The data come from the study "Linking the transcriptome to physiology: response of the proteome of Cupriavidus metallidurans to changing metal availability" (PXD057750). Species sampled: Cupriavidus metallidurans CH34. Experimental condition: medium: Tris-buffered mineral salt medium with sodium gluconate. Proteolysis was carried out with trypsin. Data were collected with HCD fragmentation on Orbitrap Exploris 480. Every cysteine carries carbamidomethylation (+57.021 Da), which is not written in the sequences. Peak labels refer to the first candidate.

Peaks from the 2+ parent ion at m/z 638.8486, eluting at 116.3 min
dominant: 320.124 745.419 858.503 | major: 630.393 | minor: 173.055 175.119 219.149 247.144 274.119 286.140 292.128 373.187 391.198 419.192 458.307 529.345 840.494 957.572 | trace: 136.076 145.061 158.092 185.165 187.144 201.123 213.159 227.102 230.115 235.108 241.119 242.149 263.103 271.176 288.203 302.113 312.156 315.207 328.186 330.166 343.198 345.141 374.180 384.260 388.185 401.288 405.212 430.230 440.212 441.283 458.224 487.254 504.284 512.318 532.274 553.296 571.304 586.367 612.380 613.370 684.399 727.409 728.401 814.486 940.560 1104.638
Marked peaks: y_1 +R (175.119); y_2 +L (288.203); y_3 +L (401.288); y_4 +G (458.307); y_5 +A (529.345); y_6 +T (630.393); y_7 +D (745.419); y_8 +L (858.503); y_9 +V (957.572); y_10 +F (1104.638); b_2 +GD (173.055); b_3 +F (320.124); b_4 +V (419.192); b_5 +L (532.274); y_1-NH3 (158.092); y_2-NH3 (271.176); y_3-NH3 (384.260); y_4-NH3 (441.283); y_5-NH3 (512.318); y_6-H2O (612.380); y_6-NH3 (613.370); y_7-H2O (727.409); y_8-H2O (840.494); b_3-H2O (302.113); a_2 (145.061); a_3 (292.128); a_4 (391.198); a_5 (504.284); int VL-CO (185.165); int VL (213.159); int FV-CO (219.149); int TAG (230.115); int DF-CO (235.108); int AGL (242.149); int FV (247.144); int DF (263.103); int LDT-H2O (312.156); int VLD (328.186); int LDT (330.166); int TAGL (343.198); int DTAG (345.141)
Likeliest peptide: GDFVLDTAGLLR (0.99)
Mods: none; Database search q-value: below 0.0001; Protein: Nucleoside-diphosphate-sugar pyrophosphorylase (Rmet_0433, Q1LRA7); Protein positions: 148-159; Protein's organism: Cupriavidus metallidurans; Measured neutral mass: 1275.683 Da; Residues the ladder does not order: G1-D2